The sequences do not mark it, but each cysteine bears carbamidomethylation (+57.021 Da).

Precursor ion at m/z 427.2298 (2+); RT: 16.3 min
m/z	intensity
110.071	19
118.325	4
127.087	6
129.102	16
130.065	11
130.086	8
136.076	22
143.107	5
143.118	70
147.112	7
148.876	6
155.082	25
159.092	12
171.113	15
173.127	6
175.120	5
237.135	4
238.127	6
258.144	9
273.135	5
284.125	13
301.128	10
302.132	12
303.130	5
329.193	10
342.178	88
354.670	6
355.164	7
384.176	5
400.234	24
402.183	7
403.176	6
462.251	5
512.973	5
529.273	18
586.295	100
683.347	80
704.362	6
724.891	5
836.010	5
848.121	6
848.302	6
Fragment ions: 127.087 is int(PG-CO) | 143.118 is a2 | 155.082 is int(PG) | 171.113 is b2 | 175.120 is y1 | 284.125 is int(PGE) | 329.193 is y3 | 342.178 is y7²⁺ | 355.164 is int(PGEA) | 400.234 is y4 | 529.273 is y5 | 586.295 is y6 | 683.347 is y7
Possible sequences:
#1 GLPGEAGPR | 99%
Modifications: none
Chemical formula: C36H60N12O12
Theoretical neutral mass: 852.4454 Da
Error: -0.4 ppm
Share of listed intensity explained: 67%
Source protein: Collagen alpha-1(XI) chain (COL11A1, P12107)
Location: 643-651
Protein's organism: Homo sapiens

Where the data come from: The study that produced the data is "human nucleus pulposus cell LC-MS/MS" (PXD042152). The biological source of the sample is Homo sapiens. Experimental condition: material: nucleus pulposus cells; treatment: control IgG pull-down; extract: co-immunoprecipitate, SDS-PAGE in-gel digest. Peptides were generated by digestion with trypsin. Instrument: Q Exactive (fragmentation by HCD).